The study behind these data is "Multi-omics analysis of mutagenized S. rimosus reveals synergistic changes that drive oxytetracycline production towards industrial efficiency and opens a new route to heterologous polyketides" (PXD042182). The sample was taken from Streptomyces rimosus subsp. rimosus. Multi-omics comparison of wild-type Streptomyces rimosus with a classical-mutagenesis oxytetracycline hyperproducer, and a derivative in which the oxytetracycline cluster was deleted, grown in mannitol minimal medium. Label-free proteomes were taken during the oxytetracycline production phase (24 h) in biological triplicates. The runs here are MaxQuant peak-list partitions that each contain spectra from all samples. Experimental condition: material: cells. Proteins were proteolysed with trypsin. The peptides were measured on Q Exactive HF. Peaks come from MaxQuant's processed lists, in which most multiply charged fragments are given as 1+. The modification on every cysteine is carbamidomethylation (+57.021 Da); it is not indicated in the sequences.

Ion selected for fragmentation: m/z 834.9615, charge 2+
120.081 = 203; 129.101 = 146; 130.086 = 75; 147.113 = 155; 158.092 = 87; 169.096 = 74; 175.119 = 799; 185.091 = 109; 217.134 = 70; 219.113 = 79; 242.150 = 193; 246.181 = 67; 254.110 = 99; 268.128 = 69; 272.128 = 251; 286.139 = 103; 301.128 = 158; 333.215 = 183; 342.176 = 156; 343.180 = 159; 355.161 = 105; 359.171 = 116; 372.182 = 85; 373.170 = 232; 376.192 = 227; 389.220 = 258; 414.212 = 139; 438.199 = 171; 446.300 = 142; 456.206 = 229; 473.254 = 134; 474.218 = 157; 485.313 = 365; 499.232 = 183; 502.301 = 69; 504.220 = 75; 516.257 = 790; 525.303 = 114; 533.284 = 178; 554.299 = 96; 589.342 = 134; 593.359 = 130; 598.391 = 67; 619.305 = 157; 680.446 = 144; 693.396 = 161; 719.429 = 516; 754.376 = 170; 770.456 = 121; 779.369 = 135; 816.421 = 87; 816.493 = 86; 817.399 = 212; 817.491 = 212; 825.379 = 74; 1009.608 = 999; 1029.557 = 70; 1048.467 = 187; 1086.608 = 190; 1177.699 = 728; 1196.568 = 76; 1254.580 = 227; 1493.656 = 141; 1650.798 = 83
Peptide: TSTTTPAPGSAVLPAAVK
Certainty: 90%
Modified residues: none
Formula: C73H125N19O25
Precursor mass error: -0.6 ppm
Matched intensity: 31%
Bond coverage: 6 of 17
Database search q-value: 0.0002
Organism: Streptomyces rimosus
Observed mass: 1667.908 Da
Order not shown by the fragments: T1-T5, P6-A7, P8-V12, P14-A16
Explained peaks: y1-H2O at 129.101 | y1-NH3 at 130.086 | y1 at 147.113 | internal-AAV at 242.150 | y2 at 246.181 | b3-H2O at 272.128 | b4-H2O at 373.170 | b5-H2O at 474.218 | y5 at 485.313 | internal-PGSAVL at 525.303 | y13++ at 589.342 | y6 at 598.391 | y7-NH3 at 680.446 | y11 at 1009.608 | y13 at 1177.699